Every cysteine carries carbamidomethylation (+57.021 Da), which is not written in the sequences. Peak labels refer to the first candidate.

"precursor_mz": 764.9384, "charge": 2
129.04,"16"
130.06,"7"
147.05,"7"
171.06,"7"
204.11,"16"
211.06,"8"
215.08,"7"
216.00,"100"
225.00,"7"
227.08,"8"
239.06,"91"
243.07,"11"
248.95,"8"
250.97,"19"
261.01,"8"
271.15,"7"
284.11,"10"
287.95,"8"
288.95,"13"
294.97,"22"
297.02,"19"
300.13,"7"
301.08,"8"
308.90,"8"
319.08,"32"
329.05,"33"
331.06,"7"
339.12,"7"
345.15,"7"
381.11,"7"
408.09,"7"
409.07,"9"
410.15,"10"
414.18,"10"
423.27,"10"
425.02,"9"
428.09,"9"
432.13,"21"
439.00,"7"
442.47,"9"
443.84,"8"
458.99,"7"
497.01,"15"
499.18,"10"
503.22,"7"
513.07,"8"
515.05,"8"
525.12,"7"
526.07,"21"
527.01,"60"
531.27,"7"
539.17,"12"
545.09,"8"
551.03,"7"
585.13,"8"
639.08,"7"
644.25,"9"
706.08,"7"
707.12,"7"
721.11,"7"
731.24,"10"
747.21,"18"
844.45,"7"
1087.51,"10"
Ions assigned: y1-18 = 129.04 | y1 = 147.05 | y2 = 204.11 | b2 = 216.00 | a3 or y3-18 = 301.08 | y3 = 319.08 | b3 = 329.05 | a4 or y4-18 = 414.18 | b4-17 = 425.02 | y4 = 432.13 | y5 = 531.27 | y6 = 644.25 | y7 = 731.24 | y8 = 844.45 | y10 = 1087.51
Best match: TNILENLSLVIN(+0.98)GK
Certainty: 0.99
Modified residues: deamidation on N12
Molecular formula: C67H117N17O23
Precursor mass error: +7.5 ppm
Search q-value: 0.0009
Residues the ladder does not order: T1-N2, E5-N6

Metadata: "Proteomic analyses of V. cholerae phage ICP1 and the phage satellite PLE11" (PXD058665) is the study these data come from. Species listed for the study: Vibrio cholerae O1 biovar El Tor str. N16961 and Vibrio phage ICP1_2006_E. The digest was prepared with trypsin. How were the spectra acquired? On Orbitrap Fusion Lumos, using HCD. The fragment scans are low resolution (about ±0.5 m/z).